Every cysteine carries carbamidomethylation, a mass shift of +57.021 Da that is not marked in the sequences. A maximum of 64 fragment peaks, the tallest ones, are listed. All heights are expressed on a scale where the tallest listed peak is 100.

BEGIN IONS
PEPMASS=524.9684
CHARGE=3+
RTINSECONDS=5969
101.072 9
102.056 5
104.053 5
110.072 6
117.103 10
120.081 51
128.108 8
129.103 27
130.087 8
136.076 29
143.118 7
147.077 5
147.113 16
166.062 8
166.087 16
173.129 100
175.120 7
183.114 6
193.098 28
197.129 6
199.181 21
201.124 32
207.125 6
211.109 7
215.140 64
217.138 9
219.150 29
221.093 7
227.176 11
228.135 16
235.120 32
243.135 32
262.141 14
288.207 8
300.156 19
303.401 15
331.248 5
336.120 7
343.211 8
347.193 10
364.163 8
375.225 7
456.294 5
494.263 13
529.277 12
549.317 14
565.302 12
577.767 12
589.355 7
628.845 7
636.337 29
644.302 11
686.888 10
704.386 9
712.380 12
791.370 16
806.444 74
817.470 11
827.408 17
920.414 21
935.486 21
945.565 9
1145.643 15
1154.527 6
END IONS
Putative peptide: TVVQAEKLDTLLDK (prob. 0.99)
Modified residues: none; Formula: C69H121N17O24; Calculated monoisotopic mass: 1571.8770 Da; Bonds covered: 9 of 13; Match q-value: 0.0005; Source protein: Adenylate kinase 2 (Ak2, Q9U915); Organism: Drosophila melanogaster; Order not shown by the fragments: T1-V2, V3-Q4, A5-E6, T10-L11
Ion assignments:
m/z 101.072: imm. Q
m/z 102.056: imm. E
m/z 129.103: y(1)-H2O
m/z 130.087: y(1)-NH3
m/z 147.113: y(1)
m/z 173.129: a(2)
m/z 183.114: b(2)-H2O
m/z 201.124: b(2)
m/z 262.141: y(2)
m/z 375.225: y(3)
m/z 589.355: y(5)
m/z 628.845: y(11)-NH3++
m/z 686.888: y(12)++
m/z 704.386: y(6)
m/z 817.470: y(7)
m/z 945.565: y(8)
m/z 1145.643: y(10)
Apparently also in the isolation window: LEGLAAFAEK, 2+, precursor 524.79. Ions: b(2) 243.135, b(3) 300.156, y(3) 347.193, y(4) 494.263, y(5) 565.302, y(6) 636.337, y(8) 806.444, y(9) 935.486

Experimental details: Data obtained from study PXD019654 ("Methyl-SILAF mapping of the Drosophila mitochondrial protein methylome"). Organism of origin: Drosophila melanogaster. Proteolysis: trypsin. The experiment used HCD for fragmentation.